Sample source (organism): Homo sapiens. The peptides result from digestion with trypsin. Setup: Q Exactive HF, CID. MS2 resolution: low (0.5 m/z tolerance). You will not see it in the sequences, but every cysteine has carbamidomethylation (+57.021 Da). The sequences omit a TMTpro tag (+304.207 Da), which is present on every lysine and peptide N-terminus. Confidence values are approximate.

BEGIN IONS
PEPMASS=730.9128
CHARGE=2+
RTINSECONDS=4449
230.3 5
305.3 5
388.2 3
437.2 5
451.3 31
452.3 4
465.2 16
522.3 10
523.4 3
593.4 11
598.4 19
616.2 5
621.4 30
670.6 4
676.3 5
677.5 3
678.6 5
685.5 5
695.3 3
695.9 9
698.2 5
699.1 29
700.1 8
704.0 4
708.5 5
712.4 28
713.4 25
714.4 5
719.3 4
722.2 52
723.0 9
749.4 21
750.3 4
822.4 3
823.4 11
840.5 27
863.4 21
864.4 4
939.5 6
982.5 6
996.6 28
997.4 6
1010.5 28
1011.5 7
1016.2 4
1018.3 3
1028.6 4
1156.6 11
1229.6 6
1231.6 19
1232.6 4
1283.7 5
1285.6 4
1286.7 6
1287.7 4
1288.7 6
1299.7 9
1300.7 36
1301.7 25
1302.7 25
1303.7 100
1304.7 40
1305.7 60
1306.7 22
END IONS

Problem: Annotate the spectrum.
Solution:
451.3	y(1)
598.4	y(2)
712.4	y(3)
840.5	y(4)
996.6	y(6)
465.2	b(1)
522.3	b(2)
621.4	b(3)
749.4	b(4)
863.4	b(5)
1010.5	b(6)
695.3	y(3)-NH3
823.4	y(4)-NH3
437.2	a(1)
593.4	a(3)
982.5	a(6)
722.2	parent-H2O^2+
452.3	y(1) isotope
523.4	b(2) isotope
750.3	b(4) isotope
864.4	b(5) isotope
997.4	y(6) isotope
1011.5	b(6) isotope

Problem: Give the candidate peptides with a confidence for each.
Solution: CGVQNFK, 99%

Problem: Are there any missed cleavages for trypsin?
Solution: Count: 0.

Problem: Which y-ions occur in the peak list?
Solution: y1, y2, y3, y4 and y6.

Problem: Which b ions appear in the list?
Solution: b1, b2, b3, b4, b5 and b6.

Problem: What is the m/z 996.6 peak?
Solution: The ion y(6) gives the peak at m/z 996.6; it corresponds to the last 6 residues (GVQNFK), charge 1+.